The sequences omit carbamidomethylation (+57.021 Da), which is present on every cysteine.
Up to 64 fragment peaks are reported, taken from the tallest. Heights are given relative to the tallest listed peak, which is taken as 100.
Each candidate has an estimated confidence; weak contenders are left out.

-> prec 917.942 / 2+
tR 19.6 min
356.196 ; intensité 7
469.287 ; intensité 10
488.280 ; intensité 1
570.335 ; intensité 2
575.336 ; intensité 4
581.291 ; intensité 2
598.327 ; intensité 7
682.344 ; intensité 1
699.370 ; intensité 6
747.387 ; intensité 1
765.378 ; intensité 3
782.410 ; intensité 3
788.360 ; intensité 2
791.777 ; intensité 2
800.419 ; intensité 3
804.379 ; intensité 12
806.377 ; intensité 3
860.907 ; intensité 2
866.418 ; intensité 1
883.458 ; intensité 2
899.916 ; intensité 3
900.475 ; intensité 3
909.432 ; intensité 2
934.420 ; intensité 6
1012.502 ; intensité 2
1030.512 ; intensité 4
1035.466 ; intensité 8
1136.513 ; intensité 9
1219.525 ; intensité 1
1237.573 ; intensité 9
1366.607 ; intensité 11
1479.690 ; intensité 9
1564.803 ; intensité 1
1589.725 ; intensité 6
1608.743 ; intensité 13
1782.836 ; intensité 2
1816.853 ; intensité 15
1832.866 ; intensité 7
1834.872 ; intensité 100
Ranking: {"NLQIETTTEN[Deamidated]DSNINK": "weak", "NLQIETTTENDSNIN[Deamidated]K": "very weak", "NLQIETTTENDSN[Deamidated]INK": "very weak"}
Precursor neutral mass: 1833.869 Da
Matched peaks (top candidate): 1834.872 precursor, 804.379 y14++, 1366.607 y12, 1237.573 y11, 1479.690 y13, 1136.513 y10, 1035.466 y9, 356.196 b3, 598.327 b5, 934.420 y8, 699.370 b6, 1589.725 y14-H2O, 1030.512 b9, 782.410 b7-H2O, 800.419 b7, 883.458 b8-H2O, 909.432 precursor-NH3++, 1012.502 b9-H2O, 581.291 b5-NH3, 488.280 y4, 682.344 b6-NH3

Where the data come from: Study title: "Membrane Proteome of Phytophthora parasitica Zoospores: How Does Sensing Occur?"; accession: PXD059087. Taxon: Phytophthora nicotianae. Sample details: material: zoospore flagella membrane fraction; time: zoospore stage; medium: V8 liquid medium, then 2% water agar for 7 days, zoospores released in water; extract: membrane-enriched (Mem-PER), SDS-PAGE gel band in-gel tryptic digest. Protease used: trypsin. Instrument of acquisition: timsTOF Pro.